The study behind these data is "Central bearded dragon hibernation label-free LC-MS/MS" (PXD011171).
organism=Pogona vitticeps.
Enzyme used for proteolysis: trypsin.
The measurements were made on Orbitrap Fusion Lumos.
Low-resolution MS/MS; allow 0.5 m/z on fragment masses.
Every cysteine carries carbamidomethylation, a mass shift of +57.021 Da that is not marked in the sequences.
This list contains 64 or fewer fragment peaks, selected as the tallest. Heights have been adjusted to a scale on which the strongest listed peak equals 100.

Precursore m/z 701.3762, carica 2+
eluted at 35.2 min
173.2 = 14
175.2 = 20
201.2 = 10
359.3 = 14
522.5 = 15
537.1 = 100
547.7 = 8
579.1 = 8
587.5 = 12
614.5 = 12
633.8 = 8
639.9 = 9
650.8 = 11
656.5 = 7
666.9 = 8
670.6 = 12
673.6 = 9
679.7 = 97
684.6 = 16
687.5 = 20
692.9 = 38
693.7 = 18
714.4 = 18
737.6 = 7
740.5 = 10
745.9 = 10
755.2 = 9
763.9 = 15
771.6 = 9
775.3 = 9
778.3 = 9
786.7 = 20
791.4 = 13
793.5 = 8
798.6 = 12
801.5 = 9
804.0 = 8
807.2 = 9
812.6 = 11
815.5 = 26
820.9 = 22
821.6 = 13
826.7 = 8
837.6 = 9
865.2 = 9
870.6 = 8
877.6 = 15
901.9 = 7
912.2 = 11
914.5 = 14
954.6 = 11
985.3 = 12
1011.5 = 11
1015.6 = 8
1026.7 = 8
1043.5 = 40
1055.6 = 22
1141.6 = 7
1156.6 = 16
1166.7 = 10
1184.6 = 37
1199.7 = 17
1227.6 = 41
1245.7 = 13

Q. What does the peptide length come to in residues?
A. Its length is 12 residues.

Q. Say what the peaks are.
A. 175.2: y1 +R | 359.3: y3 +LA | 687.5: y6 +AQE | 815.5: y7 +Q | 537.1: y9^2 +TR | 201.2: b2 +TV | 587.5: b5 +ETR | 914.5: b8 +QAQ | 1043.5: b9 +E | 522.5: b9^2 | 1156.6: b10 +L | 579.1: b10^2 | 1227.6: b11 +A | 614.5: b11^2 | 954.6: y8-NH3 | 1055.6: y9-NH3 | 1184.6: y10-NH3 | 1026.7: b9-NH3 | 173.2: a2 | 1015.6: a9 | 1199.7: a11 | 692.9: prec-H2O^2

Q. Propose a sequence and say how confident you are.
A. TVETRQAQELAR - confident, 99%

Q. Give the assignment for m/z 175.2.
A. At m/z 175.2 the ion is y1, which denotes the last residue (R), charge 1+.

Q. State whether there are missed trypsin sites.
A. 1 missed, following R5.

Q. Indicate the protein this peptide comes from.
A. small monomeric GTPase (HRAS, A0A6J0SYC2), residues 124 to 135.